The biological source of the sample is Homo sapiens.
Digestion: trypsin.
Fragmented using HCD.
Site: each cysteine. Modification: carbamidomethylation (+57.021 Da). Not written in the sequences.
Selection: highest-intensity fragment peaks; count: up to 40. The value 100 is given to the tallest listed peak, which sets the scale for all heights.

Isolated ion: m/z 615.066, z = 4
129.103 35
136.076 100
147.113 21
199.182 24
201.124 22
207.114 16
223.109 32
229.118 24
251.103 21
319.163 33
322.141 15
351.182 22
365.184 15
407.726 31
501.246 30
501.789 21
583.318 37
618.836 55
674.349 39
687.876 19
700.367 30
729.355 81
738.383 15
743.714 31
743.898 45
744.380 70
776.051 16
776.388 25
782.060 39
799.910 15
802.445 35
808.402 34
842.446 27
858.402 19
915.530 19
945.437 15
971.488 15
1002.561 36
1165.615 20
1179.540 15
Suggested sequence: IDTRNELESYAYSLKNQIGDK
Conf.: confident
Alternatives: n/a
Modifications: none; Calculated mass: 2456.2183 Da; Intensity explained: 71%; Organism: Homo sapiens
Fragment matches: y1-H2O = 129.103, Imm-Y = 136.076, y1 = 147.113, a2 = 201.124, internal SY-CO = 223.109, b2 = 229.118, internal SY = 251.103, y3 = 319.163, internal SYA = 322.141, b6²⁺ = 365.184, internal TRNE = 501.246, y9²⁺ = 501.789, y10²⁺ = 583.318, y11²⁺ = 618.836, y6 = 674.349, y12²⁺ = 700.367, b6 = 729.355, y19³⁺ = 743.714, y20³⁺ = 782.060, y7 = 802.445, y14²⁺ = 808.402, b7 = 842.446, y8 = 915.530, b8 = 971.488, y9 = 1002.561, y10 = 1165.615